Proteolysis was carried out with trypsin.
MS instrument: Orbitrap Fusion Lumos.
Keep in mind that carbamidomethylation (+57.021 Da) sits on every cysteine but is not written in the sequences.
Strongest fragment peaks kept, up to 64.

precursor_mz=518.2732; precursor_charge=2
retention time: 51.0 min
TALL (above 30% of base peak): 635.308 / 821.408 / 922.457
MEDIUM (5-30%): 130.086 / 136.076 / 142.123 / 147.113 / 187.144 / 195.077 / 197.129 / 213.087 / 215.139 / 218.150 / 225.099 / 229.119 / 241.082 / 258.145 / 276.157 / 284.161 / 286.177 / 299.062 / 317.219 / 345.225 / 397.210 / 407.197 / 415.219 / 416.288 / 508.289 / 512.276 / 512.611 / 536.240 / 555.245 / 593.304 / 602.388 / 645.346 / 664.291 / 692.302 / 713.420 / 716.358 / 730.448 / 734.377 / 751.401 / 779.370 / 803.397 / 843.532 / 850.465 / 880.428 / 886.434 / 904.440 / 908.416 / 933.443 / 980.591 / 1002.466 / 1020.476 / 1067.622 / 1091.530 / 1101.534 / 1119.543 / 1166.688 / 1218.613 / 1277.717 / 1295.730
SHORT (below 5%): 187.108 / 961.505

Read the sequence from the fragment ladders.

Precursor: m/z 518.2732; charge: 2+; neutral mass: 1034.532 Da.

y-ion ladder, read starting at the C-terminus, from H2O plus a proton (19.018):
y1 147.113: +128.095 = K
y2 276.157: +129.044 = E
y3 407.197: +131.040 = M
y4 536.240: +129.043 = E
y5 635.308: +99.068 = V
y6 734.377: +99.069 = V
y7 821.408: +87.031 = S
y8 922.457: +101.049 = T
From the end of the y ladder to the whole peptide (MH+): 113.08 = L/I

Peptide: ITSVVEMEK | calculated mass: 1034.532 Da. Note that the steps do not separate L from I.

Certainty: 0.99
Peak annotations: 130.09 -> y1-NH3, 147.11 -> y1, 187.11 -> int(SV), 187.14 -> a2, 197.13 -> b2-H2O, 215.14 -> b2, 229.12 -> int(VE), 258.15 -> y2-H2O, 276.16 -> y2, 284.16 -> b3-H2O, 286.18 -> int(SVV), 407.20 -> y3, 415.22 -> int(SVVE), 536.24 -> y4, 635.31 -> y5, 734.38 -> y6, 803.40 -> y7-H2O, 821.41 -> y7, 904.44 -> y8-H2O, 922.46 -> y8
Probably mixed in: QEEVSHIQSVVVAK/3 at m/z 518.28, with 218.15 -> y2, 317.22 -> y3, 416.29 -> y4, 602.39 -> y6, 730.45 -> y7, 843.53 -> y8, 980.59 -> y9, 1067.62 -> y10, 1166.69 -> y11, 1295.73 -> y12